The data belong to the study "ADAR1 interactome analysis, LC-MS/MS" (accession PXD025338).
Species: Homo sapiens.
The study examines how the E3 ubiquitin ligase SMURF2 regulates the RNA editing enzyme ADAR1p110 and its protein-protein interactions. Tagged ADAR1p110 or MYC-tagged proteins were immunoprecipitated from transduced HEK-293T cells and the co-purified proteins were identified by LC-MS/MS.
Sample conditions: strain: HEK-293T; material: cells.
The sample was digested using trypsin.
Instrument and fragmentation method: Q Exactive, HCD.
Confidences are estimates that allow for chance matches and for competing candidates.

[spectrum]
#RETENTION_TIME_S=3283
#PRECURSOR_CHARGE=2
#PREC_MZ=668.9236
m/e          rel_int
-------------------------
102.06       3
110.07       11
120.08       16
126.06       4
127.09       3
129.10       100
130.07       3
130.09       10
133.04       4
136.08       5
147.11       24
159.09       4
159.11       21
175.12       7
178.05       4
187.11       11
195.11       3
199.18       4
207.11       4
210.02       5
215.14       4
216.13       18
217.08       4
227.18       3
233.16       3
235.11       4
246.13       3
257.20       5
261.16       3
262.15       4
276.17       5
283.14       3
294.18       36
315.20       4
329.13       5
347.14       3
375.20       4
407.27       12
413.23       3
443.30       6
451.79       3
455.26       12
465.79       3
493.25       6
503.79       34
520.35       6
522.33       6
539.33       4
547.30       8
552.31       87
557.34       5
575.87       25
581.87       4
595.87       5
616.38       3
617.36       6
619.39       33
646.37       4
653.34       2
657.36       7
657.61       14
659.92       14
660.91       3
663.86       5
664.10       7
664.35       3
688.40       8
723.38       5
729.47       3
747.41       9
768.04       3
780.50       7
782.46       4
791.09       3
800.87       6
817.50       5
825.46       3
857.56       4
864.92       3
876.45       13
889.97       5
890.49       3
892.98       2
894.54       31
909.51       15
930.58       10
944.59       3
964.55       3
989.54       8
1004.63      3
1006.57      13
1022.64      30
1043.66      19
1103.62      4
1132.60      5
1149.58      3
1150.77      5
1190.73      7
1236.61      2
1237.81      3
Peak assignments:
ion	m/z
y1 +K	147.11
y2 +F	294.18
y3 +L	407.27
y4 +L	520.35
y6 +IF	780.50
y7 +N	894.54
y8 +K	1022.64
y9^2 +K	575.87
y10^2 +S	619.39
b2 +VS	187.11
b3 +K	315.20
b4 +K	443.30
b5 +N	557.34
b7 +IF	817.50
b8 +L	930.58
b8^2	465.79
b9 +L	1043.66
b9^2	522.33
b10 +F	1190.73
b10^2	595.87
y1-H2O	129.10
y1-NH3	130.09
y2-H2O	276.17
b5-H2O	539.33
a2	159.11
precursor-H2O^2	659.92
Imm-F	120.08
First choice: VSKKNIFLLFK [confident]
Modifications: none; Calculated mass: 1335.8278 Da; Matched intensity: 49%; Bond coverage: 9 of 10; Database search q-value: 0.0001; Protein: Double-stranded RNA-specific adenosine deaminase (ADAR, P55265); Neutral mass: 1335.833 Da; Residues whose order the peaks leave open: I6-F7